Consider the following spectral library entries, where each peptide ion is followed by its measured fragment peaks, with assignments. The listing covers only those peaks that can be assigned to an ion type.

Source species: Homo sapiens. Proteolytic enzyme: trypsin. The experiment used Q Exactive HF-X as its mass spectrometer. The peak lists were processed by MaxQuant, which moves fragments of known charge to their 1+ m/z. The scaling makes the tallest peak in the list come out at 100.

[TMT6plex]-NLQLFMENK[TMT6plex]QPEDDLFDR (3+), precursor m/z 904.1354
101.07 | 3 <Q immonium>
102.05 | 1 <E immonium>
104.05 | 2 <M immonium>
112.09 | 4 <R-NH3 immonium>
120.08 | 11 <F immonium>
158.09 | 4 <y1-NH3+>
175.12 | 47 <y1+>
199.11 | 3 <internal-PE-CO>
201.12 | 2 <internal-DL-CO>
227.10 | 2 <internal-PE>
229.12 | 1 <internal-DL>
230.17 | 48 <cleaved tag>
242.15 | 2 <internal-LQ>
273.12 | 4 <y2-NH3+>
290.15 | 3 <y2+>
316.22 | 4 <a1+>
342.13 | 1 <internal-PED>
344.21 | 23 <b1+>
420.19 | 3 <y3-NH3+>
429.30 | 7 <a2+>
437.21 | 3 <y3+>
457.16 | 5 <internal-PEDD>
457.30 | 13 <b2+>
550.30 | 35 <y4+>
557.36 | 3 <a3+>
585.36 | 24 <b3+>
600.37 | 1 <internal-NK[TMT6plex]Q>
665.33 | 26 <y5+>
670.44 | 2 <a4+>
698.44 | 18 <b4+>
780.35 | 6 <y6+>
817.51 | 2 <a5+>
844.47 | 3 <b10-NH3++>
845.51 | 12 <b5+>
976.55 | 4 <b6+>
1006.45 | 26 <y8+>
1006.98 | 1 <y14++>
1105.59 | 6 <b7+>
1117.47 | 3 <y9-NH3+>
1134.50 | 3 <y9+>
1219.63 | 4 <b8+>
1260.12 | 2 <b17-NH3++>
1491.76 | 2 <y10+>
1548.89 | 5 <a9+>
1576.89 | 14 <b9+>
1605.81 | 9 <y11+>
1676.96 | 11 <a10+>
1704.95 | 17 <b10+>
1734.84 | 1 <y12+>
1865.88 | 3 <y13+>
1931.04 | 3 <b12+>
2046.07 | 11 <b13+>
2126.03 | 5 <y15+>
2144.07 | 3 <b14-NH3+>
2161.10 | 19 <b14+>
2254.09 | 4 <y16+>
2367.18 | 5 <y17+>
2536.25 | 19 <b17+>
2710.39 | 100 <precursor+>
Match confidence: secure

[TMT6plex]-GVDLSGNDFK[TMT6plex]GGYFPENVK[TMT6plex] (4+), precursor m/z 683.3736
102.05 | 9 <E immonium>
120.08 | 83 <F immonium>
136.08 | 56 <Y immonium>
199.11 | 28 <internal-PE-CO>
227.10 | 28 <internal-PE>
230.17 | 69 <cleaved tag>
341.15 | 21 <internal-PEN>
376.28 | 100 <y1+>
386.26 | 16 <b2+>
399.24 | 5 <y5-H2O++>
475.34 | 31 <y2+>
501.29 | 59 <b3+>
572.36 | 5 <y3-NH3+>
589.39 | 63 <y3+>
614.37 | 27 <b4+>
700.42 | 7 <y4-H2O+>
701.40 | 23 <b5+>
718.43 | 27 <y4+>
758.42 | 8 <b6+>
798.46 | 18 <y5-NH3+>
815.48 | 89 <y5+>
962.55 | 6 <y6+>
987.49 | 27 <b8+>
1463.83 | 9 <a10+>
1491.81 | 20 <b10+>
1548.84 | 12 <b11+>
1577.87 | 9 <a12+>
1588.84 | 13 <b12-NH3+>
1605.86 | 83 <b12+>
1740.93 | 96 <a13+>
1768.93 | 77 <b13+>
1888.00 | 43 <a14+>
1916.00 | 27 <b14+>
Match confidence: secure

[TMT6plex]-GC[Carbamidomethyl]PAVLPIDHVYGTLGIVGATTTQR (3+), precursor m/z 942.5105
110.07 | 83 <H immonium>
175.12 | 15 <y1+>
183.15 | 5 <internal-LP-CO>
209.14 | 8 <internal-HV-CO>
211.14 | 3 <internal-LP>
225.10 | 13 <internal-DH-CO>
230.17 | 21 <cleaved tag>
237.13 | 6 <internal-HV>
253.09 | 11 <internal-DH>
287.19 | 3 <b1+>
303.18 | 2 <y2+>
326.17 | 31 <internal-PID>
352.16 | 6 <internal-DHV>
419.23 | 5 <a2+>
439.25 | 6 <internal-LPID>
447.22 | 19 <b2+>
463.23 | 12 <internal-PIDH>
562.30 | 4 <internal-PIDHV>
587.32 | 4 <a4+>
615.31 | 34 <b4+>
686.39 | 15 <a5+>
714.38 | 76 <b5+>
734.38 | 14 <y7+>
799.47 | 5 <a6+>
827.46 | 100 <b6+>
833.45 | 17 <y8+>
855.45 | 2 <b14++>
924.52 | 3 <b7+>
946.53 | 6 <y9+>
1003.55 | 32 <y10+>
1037.60 | 11 <b8+>
1116.64 | 16 <y11+>
1152.63 | 60 <b9+>
1217.68 | 9 <y12+>
1256.69 | 3 <y13-H2O+>
1261.69 | 26 <a10+>
1274.71 | 32 <y13+>
1289.69 | 56 <b10+>
1360.76 | 7 <a11+>
1388.76 | 19 <b11+>
1419.75 | 5 <y14-H2O+>
1437.77 | 72 <y14+>
1536.84 | 14 <y15+>
1551.82 | 6 <b12+>
1608.84 | 4 <b13+>
1673.90 | 3 <y16+>
1691.88 | 11 <b14-H2O+>
1709.89 | 3 <b14+>
1879.99 | 6 <b16+>
Match confidence: secure

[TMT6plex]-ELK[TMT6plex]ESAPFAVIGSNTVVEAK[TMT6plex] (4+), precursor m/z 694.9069
102.05 | 2 <E immonium>
120.08 | 26 <F immonium>
198.09 | 5 <internal-NT-H2O>
201.12 | 4 <internal-TV>
216.10 | 4 <internal-NT>
229.12 | 3 <internal-VE>
230.17 | 25 <cleaved tag>
316.17 | 3 <internal-APF>
376.28 | 26 <y1+>
447.31 | 23 <y2+>
558.35 | 2 <y3-H2O+>
576.36 | 24 <y3+>
675.42 | 35 <y4+>
774.49 | 5 <y5+>
1045.63 | 5 <b5+>
1088.67 | 4 <a6+>
1098.66 | 3 <b6-H2O+>
1116.67 | 27 <b6+>
1213.72 | 6 <b7+>
1332.79 | 8 <a8+>
1360.79 | 38 <b8+>
1403.84 | 7 <a9+>
1431.83 | 100 <b9+>
1502.90 | 7 <a10+>
1530.90 | 70 <b10+>
1643.98 | 13 <b11+>
1701.01 | 9 <b12+>
1770.02 | 3 <b13-H2O+>
1788.04 | 3 <b13+>
1902.08 | 3 <b14+>
1985.11 | 7 <b15-H2O+>
Match confidence: secure

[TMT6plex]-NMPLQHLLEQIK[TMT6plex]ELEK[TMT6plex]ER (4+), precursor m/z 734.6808
101.07 | 15 <Q immonium>
102.05 | 5 <E immonium>
104.05 | 5 <M immonium>
110.07 | 100 <H immonium>
175.12 | 23 <y1+>
230.17 | 78 <cleaved tag>
344.21 | 14 <b1+>
447.26 | 5 <a2+>
572.31 | 10 <b3+>
657.39 | 6 <a4+>
661.42 | 7 <y3+>
685.39 | 28 <b4+>
785.45 | 11 <a5+>
813.45 | 58 <b5+>
1063.59 | 9 <b7+>
1613.96 | 4 <y9-NH3+>
1630.99 | 11 <y9+>
1760.04 | 25 <y10+>
2123.26 | 15 <y13+>
Match confidence: secure